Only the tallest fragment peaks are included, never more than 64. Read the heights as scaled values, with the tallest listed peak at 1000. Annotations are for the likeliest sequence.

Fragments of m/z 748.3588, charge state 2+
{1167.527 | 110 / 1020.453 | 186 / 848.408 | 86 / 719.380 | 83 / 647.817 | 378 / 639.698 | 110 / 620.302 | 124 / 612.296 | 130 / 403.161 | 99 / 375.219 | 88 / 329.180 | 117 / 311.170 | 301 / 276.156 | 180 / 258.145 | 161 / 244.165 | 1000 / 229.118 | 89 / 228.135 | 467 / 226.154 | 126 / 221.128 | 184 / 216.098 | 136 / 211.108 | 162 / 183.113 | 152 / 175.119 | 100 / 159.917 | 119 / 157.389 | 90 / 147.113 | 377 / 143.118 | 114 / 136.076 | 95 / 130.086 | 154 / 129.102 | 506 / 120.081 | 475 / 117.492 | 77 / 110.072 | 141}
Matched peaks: 120.081 (Imm-F) | 129.102 (y1-H2O) | 130.086 (y1-NH3) | 147.113 (y1) | 211.108 (b2-NH3) | 216.098 (internal NT) | 226.154 (y2-H2O) | 228.135 (b2) | 229.118 (internal EV) | 244.165 (y2) | 311.170 (b3-H2O) | 329.180 (b3) | 620.302 (y5) | 719.380 (y6) | 848.408 (y7) | 1020.453 (y9) | 1167.527 (y10)
Proposed sequence: LNTFGDEVFNDPK [0.99]
Mods: none
Formula: C67H98N16O23
Cleavages seen: 8 of 12
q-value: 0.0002

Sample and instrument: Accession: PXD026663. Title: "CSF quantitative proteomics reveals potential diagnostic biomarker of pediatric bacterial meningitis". Sample species: Homo sapiens. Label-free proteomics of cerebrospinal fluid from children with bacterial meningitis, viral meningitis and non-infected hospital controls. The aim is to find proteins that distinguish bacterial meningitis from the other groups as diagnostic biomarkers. The sample: material: cerebrospinal fluid. The digesting enzyme was trypsin. Instrument of acquisition: Q Exactive. Processing: isotope clusters collapsed and converted to charge 1; other peaks left as measured.